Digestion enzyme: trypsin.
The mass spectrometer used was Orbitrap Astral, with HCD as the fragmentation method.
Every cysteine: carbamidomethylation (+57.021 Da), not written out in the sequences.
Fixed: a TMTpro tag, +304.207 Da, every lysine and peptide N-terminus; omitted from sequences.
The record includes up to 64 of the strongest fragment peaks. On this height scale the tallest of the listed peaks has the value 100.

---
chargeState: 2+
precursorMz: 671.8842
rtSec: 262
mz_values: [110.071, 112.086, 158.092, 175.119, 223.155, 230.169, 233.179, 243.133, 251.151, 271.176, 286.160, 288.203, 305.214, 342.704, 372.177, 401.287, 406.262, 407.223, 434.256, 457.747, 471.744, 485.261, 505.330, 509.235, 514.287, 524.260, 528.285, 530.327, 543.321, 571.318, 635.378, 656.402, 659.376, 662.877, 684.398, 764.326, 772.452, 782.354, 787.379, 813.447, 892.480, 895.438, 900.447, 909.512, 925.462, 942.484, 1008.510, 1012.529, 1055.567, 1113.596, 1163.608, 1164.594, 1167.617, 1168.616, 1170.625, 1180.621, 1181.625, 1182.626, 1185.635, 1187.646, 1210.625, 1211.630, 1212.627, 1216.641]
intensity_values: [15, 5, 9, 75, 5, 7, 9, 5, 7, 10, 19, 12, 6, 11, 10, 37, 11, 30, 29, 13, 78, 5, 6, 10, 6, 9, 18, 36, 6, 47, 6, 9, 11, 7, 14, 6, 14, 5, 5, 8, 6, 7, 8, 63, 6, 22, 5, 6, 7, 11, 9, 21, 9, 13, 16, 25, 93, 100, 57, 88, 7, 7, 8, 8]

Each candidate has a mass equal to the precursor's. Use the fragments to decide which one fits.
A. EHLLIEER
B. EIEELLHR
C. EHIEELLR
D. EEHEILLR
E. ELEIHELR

EHIEELLR, listed as C. b and y ions that find a matching peak: 7 for A, 3 for B, 16 for C, 9 for D and 6 for E.

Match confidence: very strong, 99%
Ion assignments:
* 110.07 = imm(H)
* 112.09 = imm(R-17)
* 158.09 = y1-17
* 175.12 = y1
* 223.16 = internal HI-28
* 243.13 = internal IE
* 251.15 = internal HI
* 271.18 = y2-17
* 288.20 = y2
* 305.21 = intact tag
* 372.18 = internal IEE
* 401.29 = y3
* 406.26 = a1
* 407.22 = b4^2
* 434.26 = b1
* 471.74 = b5^2
* 485.26 = internal IEEL
* 509.24 = internal HIEE
* 528.29 = b6^2
* 530.33 = y4
* 543.32 = a2
* 571.32 = b2
* 656.40 = a3
* 659.38 = y5
* 662.88 = prec-18^2
* 684.40 = b3
* 772.45 = y6
* 813.45 = b4
* 892.48 = y7-17
* 909.51 = y7
* 942.48 = b5
* 1055.57 = b6